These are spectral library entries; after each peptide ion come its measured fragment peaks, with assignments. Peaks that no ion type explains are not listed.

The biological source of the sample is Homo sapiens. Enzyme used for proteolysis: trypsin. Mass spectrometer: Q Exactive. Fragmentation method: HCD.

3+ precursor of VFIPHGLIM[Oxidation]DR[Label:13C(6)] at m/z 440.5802
104.053=199 <imm M>;
110.072=281 <imm H>;
120.081=1000 <imm F>;
181.139=228 <y1>;
219.150=469 <a2>;
233.165=221 <internal-FI-CO>;
235.120=430 <internal-PH>;
247.145=117 <b2>;
261.158=75 <internal-FI>;
400.231=236 <y7-CH4SO++>;
405.224=232 <internal-IPHG>;
432.232=647 <y7++>;
448.754=124 <y8-CH4SO++>;
471.750=241 <y8-H2O++>;
480.756=406 <y8++>;
537.298=87 <y9++>;
556.277=77 <y4>;
662.395=317 <y6-CH4SO>;
726.390=305 <y6>;
863.443=170 <y7>;
896.502=196 <y8-CH4SO>;
960.499=147 <y8>
Probability: 0.99

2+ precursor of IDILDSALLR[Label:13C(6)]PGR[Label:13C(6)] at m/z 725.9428
181.140=146 <y1>;
201.124=74 <a2>;
229.119=212 <b2>;
335.213=254 <y3>;
342.203=186 <b3>;
397.777=42 <y7++>;
441.291=997 <y8++>;
480.313=70 <y4-NH3>;
555.348=76 <y10++>;
593.392=77 <y5-NH3>;
611.888=1000 <y11++>;
669.406=103 <y12++>;
706.477=65 <y6-NH3>;
716.938=82 <precursor-H2O++>;
728.384=42 <b7>;
864.540=188 <y8-NH3>;
881.583=101 <y8>;
979.584=147 <y9-NH3>;
996.596=72 <y9>;
1092.659=99 <y10-NH3>;
1109.674=52 <y10>;
1116.662=53 <b10>
Probability: 0.99